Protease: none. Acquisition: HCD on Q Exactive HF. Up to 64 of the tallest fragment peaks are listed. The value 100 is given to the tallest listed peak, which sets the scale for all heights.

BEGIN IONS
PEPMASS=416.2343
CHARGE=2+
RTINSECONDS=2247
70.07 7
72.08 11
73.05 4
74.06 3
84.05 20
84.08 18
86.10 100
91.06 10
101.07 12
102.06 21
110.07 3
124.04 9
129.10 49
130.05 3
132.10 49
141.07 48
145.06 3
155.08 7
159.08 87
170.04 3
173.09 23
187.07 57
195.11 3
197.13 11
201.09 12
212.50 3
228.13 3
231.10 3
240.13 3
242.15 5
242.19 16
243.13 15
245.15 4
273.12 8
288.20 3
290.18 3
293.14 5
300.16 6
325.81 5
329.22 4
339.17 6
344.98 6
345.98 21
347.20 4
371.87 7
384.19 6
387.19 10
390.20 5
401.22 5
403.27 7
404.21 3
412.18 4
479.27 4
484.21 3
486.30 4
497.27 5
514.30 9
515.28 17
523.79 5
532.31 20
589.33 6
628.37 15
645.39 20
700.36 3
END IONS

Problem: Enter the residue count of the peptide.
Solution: 8 amino acid residues.

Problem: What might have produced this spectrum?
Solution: GEIKSGQL [confident]

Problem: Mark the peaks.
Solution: 84.05 imm. E-18 | 84.08 imm. K-17 | 86.10 imm. L/I | 101.07 imm. Q | 102.06 imm. E | 132.10 y(1) | 145.06 internal-SG | 159.08 a(2) | 187.07 b(2) | 242.15 y(2)-18 | 242.19 internal-IK | 243.13 y(2)-17 | 273.12 internal-SGQ | 300.16 b(3) | 329.22 internal-IKS | 387.19 y(4)-17 | 401.22 internal-KSGQ | 404.21 y(4) | 497.27 b(5)-18 | 514.30 y(5)-18 | 515.28 b(5) | 532.31 y(5) | 628.37 y(6)-17 | 645.39 y(6) | 700.36 b(7)

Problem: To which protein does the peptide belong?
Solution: Biotin--protein ligase (HLCS, P50747), residues 411 to 418.

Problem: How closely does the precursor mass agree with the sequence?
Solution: Calculated m/z 416.2322 implies an error of +5.1 ppm.

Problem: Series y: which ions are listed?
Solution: y1, y4, y5 and y6.

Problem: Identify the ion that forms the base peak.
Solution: Peak m/z 86.10 -> imm. L/I: the immonium ion of leucine or isoleucine.